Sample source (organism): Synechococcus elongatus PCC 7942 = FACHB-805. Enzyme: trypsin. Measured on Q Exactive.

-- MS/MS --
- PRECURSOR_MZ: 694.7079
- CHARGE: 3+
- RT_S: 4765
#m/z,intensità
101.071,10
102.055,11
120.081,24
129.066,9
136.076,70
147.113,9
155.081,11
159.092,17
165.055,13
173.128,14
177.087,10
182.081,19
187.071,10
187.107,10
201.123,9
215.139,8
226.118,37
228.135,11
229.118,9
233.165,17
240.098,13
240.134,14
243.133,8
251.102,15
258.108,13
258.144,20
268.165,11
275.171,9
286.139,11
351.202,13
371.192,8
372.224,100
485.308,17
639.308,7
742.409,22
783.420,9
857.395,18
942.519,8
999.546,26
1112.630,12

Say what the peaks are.
147.113	y1+ +K
275.171	y2+ +Q
372.224	y3+ +P
485.308	y4+ +L
742.409	y6+ +EQ
942.519	y8+ +SL
999.546	y9+ +G
1112.630	y10+ +L
187.071	b2+ +AD
286.139	b3+ +V
857.395	b9+
639.308	b7-H2O+
258.144	a3+
371.192	LEQ internal
101.071	imm(Q)
102.055	imm(E)

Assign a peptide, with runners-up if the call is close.
ADVQGSVEAILGSLEQLPQK
Certainty: confident, 99%

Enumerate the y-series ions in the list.
y1, y2, y3, y4, y6, y8, y9 and y10.

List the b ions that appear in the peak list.
b2, b3 and b9.

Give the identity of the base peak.
m/z 372.224 corresponds to y3+, i.e. the last 3 residues (PQK), charge 1+.

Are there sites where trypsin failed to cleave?
None present.